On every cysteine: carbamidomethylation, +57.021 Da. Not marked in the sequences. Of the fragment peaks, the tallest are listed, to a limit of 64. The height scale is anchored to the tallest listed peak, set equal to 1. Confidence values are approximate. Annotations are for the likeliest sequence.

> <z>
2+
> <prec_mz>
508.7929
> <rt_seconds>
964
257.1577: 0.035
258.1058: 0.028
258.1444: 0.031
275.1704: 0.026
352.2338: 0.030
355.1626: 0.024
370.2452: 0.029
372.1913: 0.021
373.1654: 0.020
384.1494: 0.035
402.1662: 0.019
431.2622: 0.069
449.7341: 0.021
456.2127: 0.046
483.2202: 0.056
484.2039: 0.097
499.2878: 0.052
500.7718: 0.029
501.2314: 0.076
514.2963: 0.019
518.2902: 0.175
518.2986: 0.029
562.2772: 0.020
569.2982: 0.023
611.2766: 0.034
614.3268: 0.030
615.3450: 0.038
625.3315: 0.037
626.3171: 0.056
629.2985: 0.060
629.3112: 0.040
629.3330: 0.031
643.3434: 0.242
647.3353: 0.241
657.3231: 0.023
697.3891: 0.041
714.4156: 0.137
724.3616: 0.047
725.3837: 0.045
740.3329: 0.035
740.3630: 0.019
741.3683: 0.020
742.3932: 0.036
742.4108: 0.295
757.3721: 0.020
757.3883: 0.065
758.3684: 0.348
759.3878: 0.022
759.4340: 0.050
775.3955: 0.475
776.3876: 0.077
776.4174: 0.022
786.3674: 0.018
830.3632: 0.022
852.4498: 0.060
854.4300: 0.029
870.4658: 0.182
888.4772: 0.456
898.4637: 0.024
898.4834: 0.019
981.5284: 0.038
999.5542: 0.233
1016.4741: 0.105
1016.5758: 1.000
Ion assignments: 275.1704 = y(2), 431.2622 = y(4), 518.2902 = y(5), 647.3353 = y(6), 775.3955 = y(7), 888.4772 = y(8), 370.2452 = b(3), 499.2878 = b(4), 643.3434 = b(6), 742.4108 = b(7), 870.4658 = b(8), 258.1444 = y(2)-17, 629.3330 = y(6)-18, 757.3883 = y(7)-18, 758.3684 = y(7)-17, 352.2338 = b(3)-18, 569.2982 = b(5)-17, 625.3315 = b(6)-18, 626.3171 = b(6)-17, 725.3837 = b(7)-17, 852.4498 = b(8)-18, 615.3450 = a(6), 714.4156 = a(7), 1016.5758 = precursor
Ranked matches:
1) KIQESGVQK (secure, 99%)
PTMs: none
Chemical formula: C43H77N13O15
Precursor mass error: +5.0 ppm
Matched intensity: 72%
Bond coverage: 8 of 8
Neutral mass: 1015.571 Da
Stretches of unproven order: none

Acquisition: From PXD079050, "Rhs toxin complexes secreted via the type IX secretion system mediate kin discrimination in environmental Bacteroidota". The material is from Chryseobacterium nematophagum. Experimental condition: material: culture supernatant (secreted proteins); genotype: wild type; time: overnight culture; extract: TCA precipitation. Digestion of the proteins employed trypsin. Spectra from timsTOF HT.